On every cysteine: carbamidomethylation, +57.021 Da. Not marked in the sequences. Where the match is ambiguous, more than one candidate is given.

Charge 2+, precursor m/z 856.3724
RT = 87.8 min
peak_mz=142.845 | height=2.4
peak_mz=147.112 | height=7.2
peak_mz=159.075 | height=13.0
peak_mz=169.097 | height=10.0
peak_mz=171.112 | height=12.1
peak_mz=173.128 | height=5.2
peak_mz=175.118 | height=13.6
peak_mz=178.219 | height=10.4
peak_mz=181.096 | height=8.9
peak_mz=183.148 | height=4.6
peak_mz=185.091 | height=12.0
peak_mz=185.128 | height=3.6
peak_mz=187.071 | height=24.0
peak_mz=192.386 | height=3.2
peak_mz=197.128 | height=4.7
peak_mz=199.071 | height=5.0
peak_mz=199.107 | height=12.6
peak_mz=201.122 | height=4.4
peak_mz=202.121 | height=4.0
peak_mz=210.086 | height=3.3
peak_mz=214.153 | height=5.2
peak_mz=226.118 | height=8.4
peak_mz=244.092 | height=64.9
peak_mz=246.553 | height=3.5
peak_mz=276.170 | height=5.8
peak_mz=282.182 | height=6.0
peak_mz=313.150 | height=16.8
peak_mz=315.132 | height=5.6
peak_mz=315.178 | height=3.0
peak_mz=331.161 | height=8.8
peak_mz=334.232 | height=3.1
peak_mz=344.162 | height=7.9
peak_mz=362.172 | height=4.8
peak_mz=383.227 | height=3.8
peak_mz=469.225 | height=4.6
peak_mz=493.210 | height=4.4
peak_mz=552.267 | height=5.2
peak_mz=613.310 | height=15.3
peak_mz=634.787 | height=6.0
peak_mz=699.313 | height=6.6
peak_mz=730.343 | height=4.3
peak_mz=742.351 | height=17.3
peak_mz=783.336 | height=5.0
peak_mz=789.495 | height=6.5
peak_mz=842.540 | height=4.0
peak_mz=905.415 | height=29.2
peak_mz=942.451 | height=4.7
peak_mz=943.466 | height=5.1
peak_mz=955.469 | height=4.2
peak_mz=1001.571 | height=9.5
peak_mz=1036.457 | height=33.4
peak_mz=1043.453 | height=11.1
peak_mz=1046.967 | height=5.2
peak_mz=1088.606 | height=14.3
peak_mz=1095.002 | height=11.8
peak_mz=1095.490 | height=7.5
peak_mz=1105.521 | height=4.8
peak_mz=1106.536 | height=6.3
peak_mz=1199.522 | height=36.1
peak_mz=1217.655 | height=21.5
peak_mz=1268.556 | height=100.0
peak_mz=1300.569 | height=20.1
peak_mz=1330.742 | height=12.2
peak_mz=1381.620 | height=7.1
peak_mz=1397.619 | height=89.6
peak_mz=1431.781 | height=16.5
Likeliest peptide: DAGAPTYMYEFQYR
Match probability: 0.99
Chemical formula: C78H106N18O24S; Mass error: -2.7 ppm; Share of listed intensity explained: 52%; Bond coverage: 10 of 13; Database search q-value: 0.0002
Peak identities:
- y_10, 1397.619
- b_3, 244.092
- y_8, 1199.522
- y_7, 1036.457
- y_6, 905.415
- b_2, 187.071
- y_9, 1300.569
- y_5, 742.351
- y_4, 613.310
- y_1, 175.118
- a_2, 159.075
- internal PT, 199.107
- internal PT-CO, 171.112
- internal AP, 169.097
- internal PT-H2O, 181.096
- internal GAP, 226.118
- internal PTY-H2O, 344.162
- y_10++, 699.313
- b_4, 315.132
- internal PTY, 362.172
- internal PTYM, 493.210

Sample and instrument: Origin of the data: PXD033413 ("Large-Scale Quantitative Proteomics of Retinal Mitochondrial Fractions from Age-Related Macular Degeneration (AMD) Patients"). Sample origin: Homo sapiens. The sample: material: retinal pigment epithelium, organelle-enriched fraction; clinical group: no AMD (Minnesota Grading System stage 1). Peptides were generated by digestion with trypsin. The experiment used Orbitrap Fusion Lumos as its mass spectrometer.